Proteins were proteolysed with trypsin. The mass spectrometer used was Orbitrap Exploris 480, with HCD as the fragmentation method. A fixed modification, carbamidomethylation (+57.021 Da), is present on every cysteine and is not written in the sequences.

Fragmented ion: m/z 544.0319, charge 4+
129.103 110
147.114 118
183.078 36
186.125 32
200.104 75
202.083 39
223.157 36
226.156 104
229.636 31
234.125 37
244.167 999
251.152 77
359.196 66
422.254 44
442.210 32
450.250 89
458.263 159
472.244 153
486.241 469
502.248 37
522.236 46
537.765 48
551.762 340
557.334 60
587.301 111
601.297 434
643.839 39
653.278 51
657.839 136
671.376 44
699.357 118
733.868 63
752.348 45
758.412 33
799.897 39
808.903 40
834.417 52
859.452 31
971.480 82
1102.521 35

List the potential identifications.
AQLHPETGHMVITSNVVDPK
Chance of being right: 99%
Other possibilities: none in contention

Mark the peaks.
147.114 [y1], 244.167 [y2], 359.196 [y3], 458.263 [y4], 229.636 [y4^2], 557.334 [y5], 671.376 [y6], 758.412 [y7], 859.452 [y8], 200.104 [b2], 450.250 [b4], 834.417 [b8], 971.480 [b9], 486.241 [b9^2], 1102.521 [b10], 551.762 [b10^2], 601.297 [b11^2], 657.839 [b12^2], 808.903 [b15^2], 129.103 [y1-H2O], 226.156 [y2-H2O], 183.078 [b2-NH3], 699.357 [b13-H2O^2], 799.897 [b15-H2O^2], 422.254 [a4], 202.083 [internal SN], 223.157 [internal LH-CO], 251.152 [internal LH], 522.236 [internal PETGH], 653.278 [internal PETGHM]

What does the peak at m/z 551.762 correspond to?
That's b10^2 at m/z 551.762, in other words the first 10 residues (AQLHPETGHM), charge 2+.

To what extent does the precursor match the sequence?
Since the calculated m/z is 544.0322, the error works out to -0.6 ppm.

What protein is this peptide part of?
Protein 4.1 homolog isoform X1 (LOC113494423, A0A7E5VJS5), residues 1849 to 1868.

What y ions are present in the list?
y1, y2, y3, y4, y5, y6, y7 and y8.